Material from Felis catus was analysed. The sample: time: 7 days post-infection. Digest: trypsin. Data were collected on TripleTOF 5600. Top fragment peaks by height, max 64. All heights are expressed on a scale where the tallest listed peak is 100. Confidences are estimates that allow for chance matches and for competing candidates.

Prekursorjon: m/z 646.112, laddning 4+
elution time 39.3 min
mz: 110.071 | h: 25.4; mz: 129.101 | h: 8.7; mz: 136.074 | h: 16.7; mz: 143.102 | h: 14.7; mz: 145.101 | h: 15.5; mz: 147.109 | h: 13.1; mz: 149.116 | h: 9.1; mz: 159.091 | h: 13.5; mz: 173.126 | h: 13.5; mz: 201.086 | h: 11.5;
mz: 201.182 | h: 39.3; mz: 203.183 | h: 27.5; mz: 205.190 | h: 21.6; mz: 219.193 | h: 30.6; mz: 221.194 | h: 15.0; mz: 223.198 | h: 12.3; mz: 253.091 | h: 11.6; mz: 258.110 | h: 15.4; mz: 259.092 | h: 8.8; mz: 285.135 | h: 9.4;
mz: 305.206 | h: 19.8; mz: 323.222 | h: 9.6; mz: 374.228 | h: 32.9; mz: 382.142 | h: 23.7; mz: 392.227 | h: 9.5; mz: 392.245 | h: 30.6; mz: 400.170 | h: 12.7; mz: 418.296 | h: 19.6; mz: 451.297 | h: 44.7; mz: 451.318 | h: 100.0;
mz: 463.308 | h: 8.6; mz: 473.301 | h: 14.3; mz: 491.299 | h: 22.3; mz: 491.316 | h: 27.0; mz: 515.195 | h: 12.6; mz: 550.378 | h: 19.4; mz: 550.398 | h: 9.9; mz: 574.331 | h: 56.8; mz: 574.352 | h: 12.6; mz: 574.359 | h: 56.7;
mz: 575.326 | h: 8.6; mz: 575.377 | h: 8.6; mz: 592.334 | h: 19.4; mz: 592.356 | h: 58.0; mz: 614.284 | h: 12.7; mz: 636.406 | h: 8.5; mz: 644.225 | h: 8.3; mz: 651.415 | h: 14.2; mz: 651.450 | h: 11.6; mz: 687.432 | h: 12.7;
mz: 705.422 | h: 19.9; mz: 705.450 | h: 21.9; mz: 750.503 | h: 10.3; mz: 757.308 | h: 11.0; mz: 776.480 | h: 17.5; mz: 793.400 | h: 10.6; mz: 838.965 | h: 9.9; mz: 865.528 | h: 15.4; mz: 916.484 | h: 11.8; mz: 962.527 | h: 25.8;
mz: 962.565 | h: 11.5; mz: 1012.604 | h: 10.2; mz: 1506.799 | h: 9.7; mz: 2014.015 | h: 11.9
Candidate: [iTRAQ8plex]-SVTIAEGLIEDHFDVTVK[iTRAQ8plex]
Conf.: 99%
Modified residues: an iTRAQ 8-plex tag on the N-terminus and an iTRAQ 8-plex tag on K18 | Monoisotopic mass: 2580.4260 Da | Share of listed intensity explained: 37% | Organism: Felis catus | Order not fixed by the main ion series: I9-D11, V15-T16
Marked peaks: 451.318: y1 +K[iTRAQ8plex], 550.378: y2 +V, 750.503: y4 +VT, 865.528: y5 +D, 1012.604: y6 +F, 575.326: y7 2+ +H, 1506.799: y10 +IED, 838.965: y12 2+ +GL, 392.245: b1 +[iTRAQ8plex]-S, 491.316: b2 +V, 592.356: b3 +T, 705.450: b4 +I, 776.480: b5 +A, 962.565: b7 +EG, 916.484: b14 2+, 473.301: b2-H2O, 574.352: b3-H2O, 687.432: b4-H2O, 2014.015: b16-H2O, 258.110: internal AEG, 110.071: immonium H